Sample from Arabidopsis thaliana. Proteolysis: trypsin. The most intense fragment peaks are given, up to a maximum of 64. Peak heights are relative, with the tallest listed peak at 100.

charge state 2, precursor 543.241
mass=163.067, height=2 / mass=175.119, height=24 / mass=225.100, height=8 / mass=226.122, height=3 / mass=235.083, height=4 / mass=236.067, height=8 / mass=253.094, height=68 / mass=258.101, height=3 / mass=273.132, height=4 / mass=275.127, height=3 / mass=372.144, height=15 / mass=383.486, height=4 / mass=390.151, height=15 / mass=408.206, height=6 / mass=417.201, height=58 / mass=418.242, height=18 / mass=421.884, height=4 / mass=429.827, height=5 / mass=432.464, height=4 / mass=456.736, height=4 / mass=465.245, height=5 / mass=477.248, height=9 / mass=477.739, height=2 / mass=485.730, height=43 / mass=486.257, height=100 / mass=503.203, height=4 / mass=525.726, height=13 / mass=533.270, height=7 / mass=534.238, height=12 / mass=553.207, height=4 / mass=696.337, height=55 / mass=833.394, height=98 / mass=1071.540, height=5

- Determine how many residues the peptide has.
  The peptide is 8 residues long.

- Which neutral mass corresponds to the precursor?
  The m/z less the proton mass (1.00728), all multiplied by 2, is 1084.467 Da.

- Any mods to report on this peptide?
  None to report.

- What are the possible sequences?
  #1 DHHYDKDR (prob. 99%)

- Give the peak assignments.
  175.12: y1, 225.10: a2, 235.08: b2-H2O, 253.09: b2, 275.13: int HH, 372.14: b3-H2O, 390.15: b3, 417.20: y6^2, 418.24: y3, 485.73: y7^2, 533.27: y4, 534.24: parent-H2O^2, 696.34: y5, 833.39: y6

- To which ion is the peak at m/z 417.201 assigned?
  m/z 417.201 represents y6^2, namely the last 6 residues (HYDKDR), charge 2+.

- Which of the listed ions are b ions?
  b2 and b3.

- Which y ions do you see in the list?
  y1, y3, y4, y5, y6 and y7.

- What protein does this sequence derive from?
  Transcription initiation factor TFIID subunit 15 (TAF15, Q9AST1), residues 327 to 334 (not unique: other genes encoding it, 2).